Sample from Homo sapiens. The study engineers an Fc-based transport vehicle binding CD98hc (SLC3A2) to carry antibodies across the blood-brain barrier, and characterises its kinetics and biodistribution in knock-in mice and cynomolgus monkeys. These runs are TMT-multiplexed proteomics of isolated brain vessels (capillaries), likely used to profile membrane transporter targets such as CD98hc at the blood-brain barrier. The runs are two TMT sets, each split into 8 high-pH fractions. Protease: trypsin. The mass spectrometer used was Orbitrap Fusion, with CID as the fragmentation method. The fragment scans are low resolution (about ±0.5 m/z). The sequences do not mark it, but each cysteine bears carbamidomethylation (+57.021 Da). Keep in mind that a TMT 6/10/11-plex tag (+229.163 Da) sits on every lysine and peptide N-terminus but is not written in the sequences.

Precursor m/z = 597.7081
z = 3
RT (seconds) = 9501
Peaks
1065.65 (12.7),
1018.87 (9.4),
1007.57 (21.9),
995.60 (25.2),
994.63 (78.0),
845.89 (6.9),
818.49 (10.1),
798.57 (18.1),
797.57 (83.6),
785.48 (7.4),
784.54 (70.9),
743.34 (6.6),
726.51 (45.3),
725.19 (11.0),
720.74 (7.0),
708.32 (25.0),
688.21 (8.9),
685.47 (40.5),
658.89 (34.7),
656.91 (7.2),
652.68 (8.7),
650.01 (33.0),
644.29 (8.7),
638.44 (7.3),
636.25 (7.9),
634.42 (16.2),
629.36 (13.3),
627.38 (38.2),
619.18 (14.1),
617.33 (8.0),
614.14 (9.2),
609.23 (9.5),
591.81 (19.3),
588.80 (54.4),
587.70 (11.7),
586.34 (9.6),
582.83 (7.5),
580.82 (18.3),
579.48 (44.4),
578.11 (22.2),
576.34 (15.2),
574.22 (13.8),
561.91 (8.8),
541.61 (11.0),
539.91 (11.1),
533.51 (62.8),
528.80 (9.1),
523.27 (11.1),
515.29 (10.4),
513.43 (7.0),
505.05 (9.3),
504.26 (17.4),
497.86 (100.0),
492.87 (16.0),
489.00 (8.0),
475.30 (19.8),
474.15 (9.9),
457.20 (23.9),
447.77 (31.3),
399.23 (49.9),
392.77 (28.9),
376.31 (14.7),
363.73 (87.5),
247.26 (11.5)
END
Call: VGQLVAPLPLGTGALR
Estimated confidence: 0.90
Lower-ranked matches: none in contention
PTMs: only the fixed ones | Calculated monoisotopic mass: 1790.0981 Da | Error: +2.4 ppm | Cleavages seen: 4 of 15 | Taxon: Homo sapiens | Measured neutral mass: 1790.102 Da | Specificity: one end was not made by the enzyme | Order not fixed by the main ion series: V1-L4, P7-L8, P9-R16
Peak labels:
392.77 → y8++
399.23 → y4-NH3 or b6++
489.00 → y10-H2O++
497.86 → y10++
504.26 → b8++
533.51 → y11++
574.22 → y6 or y12-H2O++
582.83 → y12++
591.81 → p-H2O+++
627.38 → b4
726.51 → b5
743.34 → b14-H2O++
784.54 → y8
785.48 → y8 13C
797.57 → b6
798.57 → b6 13C
994.63 → y10
995.60 → y10 13C
1007.57 → b8
1065.65 → y11